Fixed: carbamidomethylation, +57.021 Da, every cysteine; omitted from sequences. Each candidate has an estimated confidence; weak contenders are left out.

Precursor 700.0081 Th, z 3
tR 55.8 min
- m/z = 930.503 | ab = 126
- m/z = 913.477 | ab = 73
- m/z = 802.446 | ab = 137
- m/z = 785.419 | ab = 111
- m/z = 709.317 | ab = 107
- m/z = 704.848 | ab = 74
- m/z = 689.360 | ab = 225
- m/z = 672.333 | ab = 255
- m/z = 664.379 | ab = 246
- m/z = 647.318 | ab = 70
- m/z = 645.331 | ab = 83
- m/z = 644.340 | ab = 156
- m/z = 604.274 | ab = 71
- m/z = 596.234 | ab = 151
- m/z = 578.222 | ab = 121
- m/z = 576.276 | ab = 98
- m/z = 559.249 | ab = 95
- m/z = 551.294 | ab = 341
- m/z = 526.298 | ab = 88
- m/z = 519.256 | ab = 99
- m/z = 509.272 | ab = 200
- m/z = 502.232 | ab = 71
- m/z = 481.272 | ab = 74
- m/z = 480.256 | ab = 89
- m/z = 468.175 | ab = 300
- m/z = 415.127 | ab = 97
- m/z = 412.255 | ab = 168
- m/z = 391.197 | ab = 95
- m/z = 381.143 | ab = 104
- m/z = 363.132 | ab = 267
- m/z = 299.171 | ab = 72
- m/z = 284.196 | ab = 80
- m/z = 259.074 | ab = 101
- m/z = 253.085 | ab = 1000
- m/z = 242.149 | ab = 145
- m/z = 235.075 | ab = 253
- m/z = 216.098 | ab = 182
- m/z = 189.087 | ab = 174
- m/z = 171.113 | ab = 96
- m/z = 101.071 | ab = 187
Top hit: TTEGTLSPSAM[+15.9949]DNLIAAAYR, probability 0.60
Neutral mass: 2097.002 Da
Annotated peaks: 480.256 y4; 551.294 y5; 647.318 y12-H2O²⁺; 664.379 y6; 672.333 b7-H2O; 704.848 y13²⁺

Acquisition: The sample material stems from Synechocystis sp. PCC 6803 substr. GT-S. Conditions of this sample: treatment: BS3 chemical cross-linking. Proteolysis: trypsin. Instrument = Q Exactive HF.